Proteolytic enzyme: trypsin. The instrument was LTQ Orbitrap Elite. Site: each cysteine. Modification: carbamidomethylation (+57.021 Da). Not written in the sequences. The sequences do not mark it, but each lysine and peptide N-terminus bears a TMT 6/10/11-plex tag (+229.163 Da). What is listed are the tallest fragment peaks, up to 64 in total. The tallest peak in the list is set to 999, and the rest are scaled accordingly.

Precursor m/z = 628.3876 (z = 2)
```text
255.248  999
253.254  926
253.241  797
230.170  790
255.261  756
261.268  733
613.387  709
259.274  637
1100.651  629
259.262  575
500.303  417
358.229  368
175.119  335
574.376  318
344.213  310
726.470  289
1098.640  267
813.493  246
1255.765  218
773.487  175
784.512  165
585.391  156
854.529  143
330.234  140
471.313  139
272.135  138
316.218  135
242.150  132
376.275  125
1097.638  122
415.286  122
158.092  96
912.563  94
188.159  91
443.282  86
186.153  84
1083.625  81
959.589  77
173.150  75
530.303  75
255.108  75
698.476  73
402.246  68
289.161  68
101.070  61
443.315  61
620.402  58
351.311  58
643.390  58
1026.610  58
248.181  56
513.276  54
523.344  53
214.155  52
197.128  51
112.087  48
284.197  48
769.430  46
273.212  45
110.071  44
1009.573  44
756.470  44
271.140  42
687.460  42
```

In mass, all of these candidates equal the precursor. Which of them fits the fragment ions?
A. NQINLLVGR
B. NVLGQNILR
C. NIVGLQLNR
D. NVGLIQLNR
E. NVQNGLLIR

NVGLIQLNR, labeled D.

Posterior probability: 0.99
Ion assignments: 175.12 [y1+]; 289.16 [y2+]; 402.25 [y3+]; 530.30 [y4+]; 643.39 [y5+]; 756.47 [y6+]; 813.49 [y7+]; 912.56 [y8+]; 344.21 [b1+]; 443.28 [b2+]; 500.30 [b3+]; 613.39 [b4+]; 726.47 [b5+]; 854.53 [b6+]; 158.09 [y1-NH3+]; 272.14 [y2-NH3+]; 513.28 [y4-NH3+]; 316.22 [a1+]; 415.29 [a2+]; 585.39 [a4+]; 698.48 [a5+]; 1255.77 [p+]; 284.20 [internal GLI]; 101.07 [imm(Q)]; 112.09 [imm(R-NH3)]; 230.17 [cleaved tag]